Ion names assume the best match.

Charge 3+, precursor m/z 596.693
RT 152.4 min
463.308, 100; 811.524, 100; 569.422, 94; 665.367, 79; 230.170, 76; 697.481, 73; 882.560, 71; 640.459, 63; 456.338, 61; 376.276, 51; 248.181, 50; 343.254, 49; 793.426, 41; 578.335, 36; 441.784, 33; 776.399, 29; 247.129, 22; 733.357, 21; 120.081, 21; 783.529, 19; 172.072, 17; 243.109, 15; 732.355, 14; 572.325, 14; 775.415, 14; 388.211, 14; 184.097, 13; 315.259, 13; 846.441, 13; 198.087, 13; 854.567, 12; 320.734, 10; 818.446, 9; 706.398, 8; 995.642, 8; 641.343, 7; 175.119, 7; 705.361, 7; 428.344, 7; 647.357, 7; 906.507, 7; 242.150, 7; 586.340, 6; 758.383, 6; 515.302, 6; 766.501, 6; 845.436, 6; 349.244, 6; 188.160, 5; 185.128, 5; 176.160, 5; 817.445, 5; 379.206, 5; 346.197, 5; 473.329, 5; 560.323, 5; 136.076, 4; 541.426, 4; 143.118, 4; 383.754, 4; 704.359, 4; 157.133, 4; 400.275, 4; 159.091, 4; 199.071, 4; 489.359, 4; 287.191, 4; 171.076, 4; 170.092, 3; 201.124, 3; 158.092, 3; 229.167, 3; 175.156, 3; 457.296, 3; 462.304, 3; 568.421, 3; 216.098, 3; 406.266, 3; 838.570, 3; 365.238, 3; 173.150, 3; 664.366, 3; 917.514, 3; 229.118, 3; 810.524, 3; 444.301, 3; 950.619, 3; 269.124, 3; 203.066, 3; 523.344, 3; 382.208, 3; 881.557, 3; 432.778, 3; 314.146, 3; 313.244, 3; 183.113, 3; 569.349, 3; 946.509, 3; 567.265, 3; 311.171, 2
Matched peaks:
ion	m/z
y1 +K[+229.1629]	376.276
y2 +S	463.308
y3 +D	578.335
y4 +S	665.367
y5 +Q	793.426
y6 +L	906.507
b1 +[+229.1629]-L	343.254
b2 +I	456.338
b3 +L	569.422
b4 +A	640.459
b5 +G	697.481
b6 +N	811.524
b7 +A	882.560
b8 +L	995.642
y3-H2O	560.323
y4-H2O	647.357
y5-H2O	775.415
y5-NH3	776.399
y5-H2O++	388.211
a1	315.259
a2	428.344
a3	541.426
a6	783.529
a7	854.567
LA-CO internal	157.133
GN internal	172.072
LA internal	185.128
QS-H2O internal	198.087
SD internal	203.066
QS internal	216.098
LQ internal	242.150
AGN internal	243.109
AGNA internal	314.146
tag ion	230.170
Suggested sequence: [+229.1629]-LILAGNALQSDSK[+229.1629]
Est. probability: 99%
Next best: n/a
PTMs: a TMT 6/10/11-plex tag on the N-terminus and a TMT 6/10/11-plex tag on K13
Calculated mass: 1787.0558 Da
Intensity explained: 71%
Cleavages seen: 12 of 12
Source protein: Dystonin (DST, Q03001)
Taxon: Homo sapiens
Precursor neutral mass: 1787.057 Da
Residues the ladder does not order: none

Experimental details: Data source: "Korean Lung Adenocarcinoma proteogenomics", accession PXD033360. Taxon: Homo sapiens. The sample: material: lung tissue; clinical group: never-smoker lung adenocarcinoma without EGFR or ALK alteration; extract: tryptic peptides, high-pH reversed-phase fraction, global proteome; fraction: 23. The protein sample was treated with trypsin for digestion. MS/MS on Q Exactive, fragmentation by HCD.